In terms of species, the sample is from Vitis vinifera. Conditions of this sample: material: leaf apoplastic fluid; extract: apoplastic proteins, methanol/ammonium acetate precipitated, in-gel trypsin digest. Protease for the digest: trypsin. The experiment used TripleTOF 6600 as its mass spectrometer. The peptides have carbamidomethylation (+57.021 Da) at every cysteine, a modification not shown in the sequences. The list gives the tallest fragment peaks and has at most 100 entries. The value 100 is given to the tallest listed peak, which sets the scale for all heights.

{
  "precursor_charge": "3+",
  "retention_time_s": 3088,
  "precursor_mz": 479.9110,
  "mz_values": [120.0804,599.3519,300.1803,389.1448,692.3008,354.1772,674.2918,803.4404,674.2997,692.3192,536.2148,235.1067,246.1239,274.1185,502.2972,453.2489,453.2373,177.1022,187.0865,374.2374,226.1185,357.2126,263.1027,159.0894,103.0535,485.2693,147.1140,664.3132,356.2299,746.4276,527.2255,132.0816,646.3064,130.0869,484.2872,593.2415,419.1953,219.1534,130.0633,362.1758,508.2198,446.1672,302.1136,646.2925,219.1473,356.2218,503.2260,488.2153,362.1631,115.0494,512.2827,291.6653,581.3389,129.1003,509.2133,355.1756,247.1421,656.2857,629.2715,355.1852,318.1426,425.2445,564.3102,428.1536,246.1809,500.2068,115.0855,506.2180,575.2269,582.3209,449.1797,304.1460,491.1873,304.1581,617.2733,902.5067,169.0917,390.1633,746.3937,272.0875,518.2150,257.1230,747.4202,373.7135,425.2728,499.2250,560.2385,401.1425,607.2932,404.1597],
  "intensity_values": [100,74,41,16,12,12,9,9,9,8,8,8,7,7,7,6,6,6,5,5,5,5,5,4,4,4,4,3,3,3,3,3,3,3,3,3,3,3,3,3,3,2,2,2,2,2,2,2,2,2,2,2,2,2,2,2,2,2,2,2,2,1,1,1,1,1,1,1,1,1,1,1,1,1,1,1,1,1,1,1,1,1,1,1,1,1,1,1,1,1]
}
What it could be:
1) SWDFVGFPQQVK (confident, 99%)
Modified residues: none | Chemical formula: C69H96N16O18 | Precursor error: +1.6 ppm | Cleavages seen: 10 of 11 | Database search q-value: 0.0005 | Neutral mass: 1436.711 Da
Peak identities: 147.1140: y1 | 246.1809: y2 | 374.2374: y3 | 502.2972: y4 | 599.3519: y5 | 300.1803: y5++ | 746.4276: y6 | 373.7135: y6++ | 803.4404: y7 | 902.5067: y8 | 274.1185: b2 | 389.1448: b3 | 536.2148: b4 | 692.3008: b6 | 129.1003: y1-H2O | 130.0869: y1-NH3 | 356.2299: y3-H2O | 357.2126: y3-NH3 | 484.2872: y4-H2O | 485.2693: y4-NH3 | 582.3209: y5-NH3 | 291.6653: y5-NH3++ | 617.2733: b5-H2O | 674.2918: b6-H2O | 246.1239: a2 | 508.2198: a4 | 664.3132: a6 | 219.1473: int(FV-CO) | 226.1185: int(PQ) | 235.1067: int(DF-CO) | 247.1421: int(FV) | 257.1230: int(QQ) | 263.1027: int(DF) | 302.1136: int(WD) | 354.1772: int(PQQ) | 362.1758: int(DFV) | 419.1953: int(DFVG) | 449.1797: int(WDF) | 453.2489: int(PQQV) | 120.0804: imm(F) | 159.0894: imm(W) | 355.1756: int(PQQ) isotope | 355.1852: int(PQQ) isotope | 747.4202: y6 isotope